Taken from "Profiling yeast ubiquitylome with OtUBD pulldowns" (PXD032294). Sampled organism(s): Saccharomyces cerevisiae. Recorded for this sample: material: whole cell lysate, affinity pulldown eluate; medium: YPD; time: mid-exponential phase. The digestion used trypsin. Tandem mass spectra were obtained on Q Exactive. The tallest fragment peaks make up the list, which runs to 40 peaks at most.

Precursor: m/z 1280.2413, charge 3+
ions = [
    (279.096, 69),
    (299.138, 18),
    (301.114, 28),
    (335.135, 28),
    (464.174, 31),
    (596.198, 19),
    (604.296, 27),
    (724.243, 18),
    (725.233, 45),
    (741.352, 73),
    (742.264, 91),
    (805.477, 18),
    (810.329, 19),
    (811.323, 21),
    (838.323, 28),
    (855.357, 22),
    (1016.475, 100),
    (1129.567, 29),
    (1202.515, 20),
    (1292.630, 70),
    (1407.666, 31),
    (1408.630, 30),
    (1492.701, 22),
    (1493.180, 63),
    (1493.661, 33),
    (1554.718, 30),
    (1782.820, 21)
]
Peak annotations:
y5 604.30
y6 +H 741.35
y8 +FQ 1016.48
y9 +I 1129.57
y11 +DY 1407.67
y12 +F 1554.72
y14 +EV 1782.82
y26^2 1492.70
b2 +DY 279.10
b6 742.26
b7 +I 855.36
b12 1292.63
b5-17 596.20
b6-18 724.24
b6-17 725.23
b7-17 838.32
internal GNE 301.11
internal YGN 335.14
internal YGNE 464.17
Candidate sequences:
* DYYGNEIGPLGISADQM[Oxidation]TDEVFDYIFQHQDDVK (90%)
Error: +0.7 ppm
Intensity explained: 78%
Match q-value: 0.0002
Taxon: Saccharomyces cerevisiae
Observed mass: 3837.702 Da